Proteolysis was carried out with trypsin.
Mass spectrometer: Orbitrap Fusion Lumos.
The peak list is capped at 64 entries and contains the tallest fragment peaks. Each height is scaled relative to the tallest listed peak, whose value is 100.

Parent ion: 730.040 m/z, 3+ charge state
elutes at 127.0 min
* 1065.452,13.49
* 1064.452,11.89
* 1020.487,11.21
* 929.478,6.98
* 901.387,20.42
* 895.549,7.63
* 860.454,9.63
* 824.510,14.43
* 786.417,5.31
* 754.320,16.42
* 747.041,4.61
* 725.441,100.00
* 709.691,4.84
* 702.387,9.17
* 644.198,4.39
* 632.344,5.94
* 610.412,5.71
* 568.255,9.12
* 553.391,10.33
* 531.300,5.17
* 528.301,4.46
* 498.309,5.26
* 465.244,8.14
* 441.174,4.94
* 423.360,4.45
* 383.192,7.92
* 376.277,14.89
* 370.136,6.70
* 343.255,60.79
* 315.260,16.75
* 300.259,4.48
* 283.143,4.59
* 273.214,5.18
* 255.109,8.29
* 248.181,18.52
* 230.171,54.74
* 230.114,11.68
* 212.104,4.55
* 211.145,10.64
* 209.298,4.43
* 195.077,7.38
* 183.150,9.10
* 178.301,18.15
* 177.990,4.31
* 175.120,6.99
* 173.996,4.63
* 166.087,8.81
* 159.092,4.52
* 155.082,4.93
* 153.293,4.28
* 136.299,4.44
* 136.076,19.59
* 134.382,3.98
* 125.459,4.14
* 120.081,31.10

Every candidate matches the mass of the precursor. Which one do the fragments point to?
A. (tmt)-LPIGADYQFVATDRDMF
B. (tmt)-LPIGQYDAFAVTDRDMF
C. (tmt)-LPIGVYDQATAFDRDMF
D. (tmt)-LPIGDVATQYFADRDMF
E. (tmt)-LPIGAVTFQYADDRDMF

Result: D, (tmt)-LPIGDVATQYFADRDMF. Matching b and y ions: 6 for A, 5 for B, 6 for C, 11 for D and 6 for E.

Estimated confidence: 99%
Assignments: 120.08 immonium F, 136.08 immonium Y, 166.09 y1, 183.15 internal-PI-CO, 211.15 internal-PI, 212.10 internal-TQ-H2O, 230.11 internal-TQ, 230.17 tag ion, 315.26 a1, 343.26 b1, 383.19 internal-PIGD, 553.39 b3, 568.26 y4, 610.41 b4, 725.44 b5, 754.32 y6, 824.51 b6, 895.55 b7, 901.39 y7, 1064.45 y8, 1065.45 y8 iso1